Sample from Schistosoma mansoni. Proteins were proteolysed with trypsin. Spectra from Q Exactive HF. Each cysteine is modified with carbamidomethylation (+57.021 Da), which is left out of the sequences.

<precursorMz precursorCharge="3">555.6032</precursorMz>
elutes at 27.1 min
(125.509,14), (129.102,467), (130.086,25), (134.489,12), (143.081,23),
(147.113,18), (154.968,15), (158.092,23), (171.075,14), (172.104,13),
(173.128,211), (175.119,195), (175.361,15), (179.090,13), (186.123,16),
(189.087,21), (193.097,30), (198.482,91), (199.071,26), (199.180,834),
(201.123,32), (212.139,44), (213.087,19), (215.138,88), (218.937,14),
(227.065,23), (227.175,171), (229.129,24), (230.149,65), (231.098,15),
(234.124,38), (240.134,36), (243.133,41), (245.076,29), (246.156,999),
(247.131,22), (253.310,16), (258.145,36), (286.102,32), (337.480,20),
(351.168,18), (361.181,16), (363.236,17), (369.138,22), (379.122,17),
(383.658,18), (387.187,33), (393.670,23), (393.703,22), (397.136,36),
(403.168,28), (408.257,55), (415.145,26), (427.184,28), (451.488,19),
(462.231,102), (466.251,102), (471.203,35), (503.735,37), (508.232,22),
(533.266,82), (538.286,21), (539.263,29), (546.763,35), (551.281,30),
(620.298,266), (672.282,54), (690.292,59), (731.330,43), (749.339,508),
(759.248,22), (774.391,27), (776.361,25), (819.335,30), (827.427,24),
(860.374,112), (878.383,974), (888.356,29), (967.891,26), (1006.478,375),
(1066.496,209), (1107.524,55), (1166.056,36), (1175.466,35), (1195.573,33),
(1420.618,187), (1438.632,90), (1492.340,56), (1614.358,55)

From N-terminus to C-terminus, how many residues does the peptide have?
15 residues in total.

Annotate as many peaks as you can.
175.12 (y1 +R), 246.16 (y2 +A), 361.18 (y3 +D), 462.23 (y4 +T), 533.27 (y5 +A), 620.30 (y6 +S), 749.34 (y7 +E), 878.38 (y8 +E), 1006.48 (y9 +K), 1107.52 (y10 +T), 1438.63 (y13 +EDS), 776.36 (y14++ +L), 227.18 (b2 +LL), 158.09 (y1-NH3), 229.13 (y2-NH3), 731.33 (y7-H2O), 860.37 (y8-H2O), 1420.62 (y13-H2O), 199.18 (a2), 171.08 (internal-ST-H2O), 189.09 (internal-ST), 212.14 (internal-TK-H2O), 215.14 (internal-LE-CO), 227.07 (internal-ED-H2O), 230.15 (internal-TK), 240.13 (internal-KE-H2O), 243.13 (internal-LE), 245.08 (internal-ED), 258.15 (internal-KE), 387.19 (internal-KEE)

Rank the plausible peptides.
* LLEDSTKEESATDAR | confident